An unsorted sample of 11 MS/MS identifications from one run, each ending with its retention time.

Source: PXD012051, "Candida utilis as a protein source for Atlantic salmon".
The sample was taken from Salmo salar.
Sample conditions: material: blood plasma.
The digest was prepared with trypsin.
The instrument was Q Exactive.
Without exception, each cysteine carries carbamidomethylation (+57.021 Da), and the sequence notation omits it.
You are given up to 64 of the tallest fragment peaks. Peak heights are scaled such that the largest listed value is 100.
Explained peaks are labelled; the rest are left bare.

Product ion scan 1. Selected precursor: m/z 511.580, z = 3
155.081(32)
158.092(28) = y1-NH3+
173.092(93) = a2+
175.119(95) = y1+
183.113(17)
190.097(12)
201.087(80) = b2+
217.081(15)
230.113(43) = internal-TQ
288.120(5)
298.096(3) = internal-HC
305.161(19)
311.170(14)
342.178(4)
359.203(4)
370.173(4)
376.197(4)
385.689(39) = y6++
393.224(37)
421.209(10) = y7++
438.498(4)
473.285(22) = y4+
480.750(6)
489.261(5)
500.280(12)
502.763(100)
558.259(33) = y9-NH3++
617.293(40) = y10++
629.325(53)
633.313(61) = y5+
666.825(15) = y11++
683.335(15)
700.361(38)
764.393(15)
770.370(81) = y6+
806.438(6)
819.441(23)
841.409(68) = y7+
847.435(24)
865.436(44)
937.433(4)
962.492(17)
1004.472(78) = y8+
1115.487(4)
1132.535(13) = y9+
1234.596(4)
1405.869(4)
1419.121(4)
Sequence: AEVTQYAHCNLAR
Confidence in the match: high, 99%
Likely interfering peptide: RTELEAFR, charge 2, m/z 511.27; its peaks: 393.224 (y3+); 500.280 (b4+); 629.325 (b5+); 700.361 (b6+); 764.393 (y6+); 847.435 (b7+); 865.436 (y7+)
tR = 37.9 min

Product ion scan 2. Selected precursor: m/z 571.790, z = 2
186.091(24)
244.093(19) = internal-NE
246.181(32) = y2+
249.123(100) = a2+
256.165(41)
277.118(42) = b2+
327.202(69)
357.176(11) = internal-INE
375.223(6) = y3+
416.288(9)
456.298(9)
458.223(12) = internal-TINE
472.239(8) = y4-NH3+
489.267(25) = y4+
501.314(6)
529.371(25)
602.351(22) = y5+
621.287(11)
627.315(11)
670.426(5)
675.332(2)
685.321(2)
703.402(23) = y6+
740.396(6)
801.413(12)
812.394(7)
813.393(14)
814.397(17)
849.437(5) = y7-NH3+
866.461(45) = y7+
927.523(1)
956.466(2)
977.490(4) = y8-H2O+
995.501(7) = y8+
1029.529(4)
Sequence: FEYTINEVK
Confidence in the match: high, 99%
tR = 61.2 min

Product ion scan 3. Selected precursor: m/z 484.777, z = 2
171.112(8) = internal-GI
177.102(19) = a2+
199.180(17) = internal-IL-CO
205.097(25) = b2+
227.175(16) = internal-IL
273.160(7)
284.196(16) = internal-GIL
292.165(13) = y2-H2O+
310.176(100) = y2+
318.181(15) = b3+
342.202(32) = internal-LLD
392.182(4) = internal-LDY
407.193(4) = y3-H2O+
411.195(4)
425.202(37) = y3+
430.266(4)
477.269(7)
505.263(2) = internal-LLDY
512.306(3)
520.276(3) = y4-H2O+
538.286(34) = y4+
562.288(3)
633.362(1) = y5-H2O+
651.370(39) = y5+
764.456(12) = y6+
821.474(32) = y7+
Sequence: FGILLDYK
Confidence in the match: high, 99%
tR = 89.7 min

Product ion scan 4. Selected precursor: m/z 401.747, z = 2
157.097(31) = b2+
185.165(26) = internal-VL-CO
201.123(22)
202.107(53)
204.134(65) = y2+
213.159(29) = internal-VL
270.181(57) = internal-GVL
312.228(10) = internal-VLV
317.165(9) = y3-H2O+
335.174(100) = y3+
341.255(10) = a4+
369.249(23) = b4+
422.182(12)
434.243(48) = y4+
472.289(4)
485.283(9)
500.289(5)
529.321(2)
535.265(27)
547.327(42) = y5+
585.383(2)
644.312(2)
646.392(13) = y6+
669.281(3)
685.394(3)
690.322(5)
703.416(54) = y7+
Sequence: VGVLVMGK
Confidence in the match: high, 99%
tR = 51.3 min

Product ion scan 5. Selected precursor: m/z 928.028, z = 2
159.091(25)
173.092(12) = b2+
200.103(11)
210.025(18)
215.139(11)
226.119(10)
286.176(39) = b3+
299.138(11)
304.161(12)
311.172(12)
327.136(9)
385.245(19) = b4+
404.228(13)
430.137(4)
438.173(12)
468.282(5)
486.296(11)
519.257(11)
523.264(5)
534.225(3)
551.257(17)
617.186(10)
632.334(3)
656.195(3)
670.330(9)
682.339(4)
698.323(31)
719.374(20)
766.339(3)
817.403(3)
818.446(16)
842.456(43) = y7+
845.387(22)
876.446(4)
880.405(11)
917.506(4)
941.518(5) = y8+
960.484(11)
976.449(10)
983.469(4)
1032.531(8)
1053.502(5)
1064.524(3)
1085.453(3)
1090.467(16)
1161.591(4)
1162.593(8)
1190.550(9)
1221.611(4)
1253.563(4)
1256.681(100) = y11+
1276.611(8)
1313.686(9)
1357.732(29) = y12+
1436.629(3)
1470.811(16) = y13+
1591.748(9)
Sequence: TAIVITPFAVPVCLPTR
Confidence in the match: high, 99%
tR = 123.5 min

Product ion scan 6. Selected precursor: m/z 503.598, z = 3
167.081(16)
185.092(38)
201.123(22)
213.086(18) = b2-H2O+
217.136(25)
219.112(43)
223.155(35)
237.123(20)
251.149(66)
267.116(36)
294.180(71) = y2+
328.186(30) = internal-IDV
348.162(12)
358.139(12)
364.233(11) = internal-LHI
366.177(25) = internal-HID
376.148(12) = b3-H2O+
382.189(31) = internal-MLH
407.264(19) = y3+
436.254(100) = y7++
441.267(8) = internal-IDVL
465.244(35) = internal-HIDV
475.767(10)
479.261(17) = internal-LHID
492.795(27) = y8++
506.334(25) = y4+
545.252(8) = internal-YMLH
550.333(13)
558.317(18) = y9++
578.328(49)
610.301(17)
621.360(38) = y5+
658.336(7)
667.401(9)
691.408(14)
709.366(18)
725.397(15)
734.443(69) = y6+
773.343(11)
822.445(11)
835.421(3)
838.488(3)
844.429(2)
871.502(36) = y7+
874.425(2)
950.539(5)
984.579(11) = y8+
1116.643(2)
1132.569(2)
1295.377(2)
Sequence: ETYMLHIDVLFK
Confidence in the match: high, 99%
tR = 106.0 min

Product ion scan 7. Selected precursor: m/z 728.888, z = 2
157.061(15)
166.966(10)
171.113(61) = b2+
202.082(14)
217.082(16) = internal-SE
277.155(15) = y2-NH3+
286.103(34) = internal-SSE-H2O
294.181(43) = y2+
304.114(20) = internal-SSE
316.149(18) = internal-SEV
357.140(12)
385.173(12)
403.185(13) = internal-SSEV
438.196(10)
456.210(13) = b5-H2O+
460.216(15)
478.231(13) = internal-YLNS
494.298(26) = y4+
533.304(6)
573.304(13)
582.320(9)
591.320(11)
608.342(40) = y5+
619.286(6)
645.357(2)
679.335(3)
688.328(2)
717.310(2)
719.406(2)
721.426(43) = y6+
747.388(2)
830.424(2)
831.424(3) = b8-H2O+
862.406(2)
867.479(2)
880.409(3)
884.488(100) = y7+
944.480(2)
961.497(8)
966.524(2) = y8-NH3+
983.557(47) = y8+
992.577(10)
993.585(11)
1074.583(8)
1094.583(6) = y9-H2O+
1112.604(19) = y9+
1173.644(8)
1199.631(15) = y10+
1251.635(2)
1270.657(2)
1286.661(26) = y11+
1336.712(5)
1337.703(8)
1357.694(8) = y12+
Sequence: VASSEVYLNSIFK
Confidence in the match: high, 99%
Likely interfering peptide: SGGEYQLIYVLNQDTIKDK, charge 3, m/z 728.71; its peaks: 202.082 (b3+); 961.497 (y8+); 1074.583 (y9+); 1173.644 (y10+); 1336.712 (y11+)
tR = 94.5 min

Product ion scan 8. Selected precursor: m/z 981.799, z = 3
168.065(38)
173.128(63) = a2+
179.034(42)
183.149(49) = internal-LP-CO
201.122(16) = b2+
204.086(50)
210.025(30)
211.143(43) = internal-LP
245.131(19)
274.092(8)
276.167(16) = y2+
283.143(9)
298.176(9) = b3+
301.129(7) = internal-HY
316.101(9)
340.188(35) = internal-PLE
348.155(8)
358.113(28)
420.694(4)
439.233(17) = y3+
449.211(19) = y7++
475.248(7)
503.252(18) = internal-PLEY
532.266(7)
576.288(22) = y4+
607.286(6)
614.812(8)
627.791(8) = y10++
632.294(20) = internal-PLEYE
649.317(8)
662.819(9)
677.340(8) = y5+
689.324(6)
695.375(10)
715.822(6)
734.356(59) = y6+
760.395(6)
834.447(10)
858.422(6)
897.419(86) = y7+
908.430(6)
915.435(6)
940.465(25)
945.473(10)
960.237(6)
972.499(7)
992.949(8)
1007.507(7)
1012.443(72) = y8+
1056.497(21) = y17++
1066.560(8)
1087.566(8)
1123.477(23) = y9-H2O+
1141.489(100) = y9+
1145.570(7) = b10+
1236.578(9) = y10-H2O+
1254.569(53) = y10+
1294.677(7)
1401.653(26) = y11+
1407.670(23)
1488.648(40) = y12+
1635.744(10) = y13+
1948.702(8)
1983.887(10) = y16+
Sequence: SLPLEYEKGQYFSFLEDYGTHYTR
Confidence in the match: high, 99%
tR = 105.9 min

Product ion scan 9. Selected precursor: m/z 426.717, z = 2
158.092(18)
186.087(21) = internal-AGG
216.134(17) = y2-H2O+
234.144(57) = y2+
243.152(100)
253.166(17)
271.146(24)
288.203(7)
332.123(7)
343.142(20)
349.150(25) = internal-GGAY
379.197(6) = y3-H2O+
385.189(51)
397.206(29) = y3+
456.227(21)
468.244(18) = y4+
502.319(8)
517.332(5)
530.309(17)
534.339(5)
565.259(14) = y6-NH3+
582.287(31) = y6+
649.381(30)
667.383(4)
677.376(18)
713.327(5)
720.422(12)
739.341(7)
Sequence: QAAGGAYSK
Confidence in the match: fairly high, 90%
tR = 54.0 min

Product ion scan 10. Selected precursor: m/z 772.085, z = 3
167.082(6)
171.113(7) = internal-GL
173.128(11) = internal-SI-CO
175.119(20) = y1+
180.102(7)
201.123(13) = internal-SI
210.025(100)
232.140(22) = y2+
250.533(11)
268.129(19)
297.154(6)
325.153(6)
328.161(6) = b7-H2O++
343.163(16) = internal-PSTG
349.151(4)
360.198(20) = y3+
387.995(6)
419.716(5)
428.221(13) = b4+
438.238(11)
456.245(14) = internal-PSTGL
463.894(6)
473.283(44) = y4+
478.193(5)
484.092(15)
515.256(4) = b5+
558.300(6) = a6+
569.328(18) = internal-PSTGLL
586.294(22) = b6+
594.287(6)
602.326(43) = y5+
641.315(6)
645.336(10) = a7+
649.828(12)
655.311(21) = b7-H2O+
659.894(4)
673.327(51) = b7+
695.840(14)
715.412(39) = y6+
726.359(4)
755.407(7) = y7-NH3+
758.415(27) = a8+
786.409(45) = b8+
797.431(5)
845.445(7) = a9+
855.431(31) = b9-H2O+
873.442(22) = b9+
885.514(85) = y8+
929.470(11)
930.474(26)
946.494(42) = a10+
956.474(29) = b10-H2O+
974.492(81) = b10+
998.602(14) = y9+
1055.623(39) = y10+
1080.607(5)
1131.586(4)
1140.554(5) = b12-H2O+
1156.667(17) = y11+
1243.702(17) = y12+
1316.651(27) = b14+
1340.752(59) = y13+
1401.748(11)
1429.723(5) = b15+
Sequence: RDGVSASISTPSTGLLGLELQGR
Confidence in the match: high, 99%
tR = 93.6 min

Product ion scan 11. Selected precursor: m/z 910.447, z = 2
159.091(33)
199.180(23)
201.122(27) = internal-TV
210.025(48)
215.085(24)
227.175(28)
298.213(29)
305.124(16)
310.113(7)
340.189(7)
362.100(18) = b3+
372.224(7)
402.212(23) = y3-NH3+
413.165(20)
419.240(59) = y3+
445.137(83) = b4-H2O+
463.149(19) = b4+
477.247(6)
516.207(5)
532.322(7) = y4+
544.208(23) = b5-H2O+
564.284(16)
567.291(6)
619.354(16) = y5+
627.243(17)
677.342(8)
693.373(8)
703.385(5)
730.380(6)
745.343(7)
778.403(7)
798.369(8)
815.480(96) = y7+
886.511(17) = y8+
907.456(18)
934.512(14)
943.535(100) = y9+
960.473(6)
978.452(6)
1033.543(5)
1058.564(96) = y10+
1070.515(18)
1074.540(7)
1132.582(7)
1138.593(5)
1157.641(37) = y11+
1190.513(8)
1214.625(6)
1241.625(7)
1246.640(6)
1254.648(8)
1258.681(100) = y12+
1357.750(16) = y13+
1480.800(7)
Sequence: DDMTVTVDGAPVSLPFR
Confidence in the match: high, 99%
tR = 115.6 min